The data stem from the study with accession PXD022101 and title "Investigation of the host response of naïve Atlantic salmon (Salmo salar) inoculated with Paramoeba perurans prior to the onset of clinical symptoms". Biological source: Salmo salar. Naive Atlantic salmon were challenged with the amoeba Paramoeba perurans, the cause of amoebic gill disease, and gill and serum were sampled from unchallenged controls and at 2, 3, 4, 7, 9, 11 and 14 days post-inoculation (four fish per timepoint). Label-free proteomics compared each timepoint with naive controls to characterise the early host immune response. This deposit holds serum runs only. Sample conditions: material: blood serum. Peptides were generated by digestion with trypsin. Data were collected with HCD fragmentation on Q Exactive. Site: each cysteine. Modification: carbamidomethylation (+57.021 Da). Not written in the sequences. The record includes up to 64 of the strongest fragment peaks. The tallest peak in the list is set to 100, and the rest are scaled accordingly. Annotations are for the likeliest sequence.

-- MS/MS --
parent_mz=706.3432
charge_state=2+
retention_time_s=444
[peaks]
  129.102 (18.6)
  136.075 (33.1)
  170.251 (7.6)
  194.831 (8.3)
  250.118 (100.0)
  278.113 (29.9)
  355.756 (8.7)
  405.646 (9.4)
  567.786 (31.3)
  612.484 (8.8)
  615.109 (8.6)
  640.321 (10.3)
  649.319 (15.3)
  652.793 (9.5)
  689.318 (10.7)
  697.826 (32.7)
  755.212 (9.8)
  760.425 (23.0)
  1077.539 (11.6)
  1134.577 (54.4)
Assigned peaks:
mz,ion
760.425,y6
1077.539,y9
1134.577,y10
567.786,y10 2+
649.319,y11 2+
278.113,b2
129.102,y1-H2O
640.321,y11-H2O 2+
250.118,a2
697.826,precursor-NH3 2+
136.075,imm(Y)
Hits:
1. NYGSTEEEAKRK, probability 90%
Precursor mass error: -1.5 ppm; Bonds covered: 4 of 11; Protein: Cystein proteinase inhibitor protein salarin (salarin, Q70SU8); Residues: 207-218; Protein's organism: Salmo salar; Measured neutral mass: 1410.672 Da; Residues whose order the peaks leave open: S4-E6, E7-K12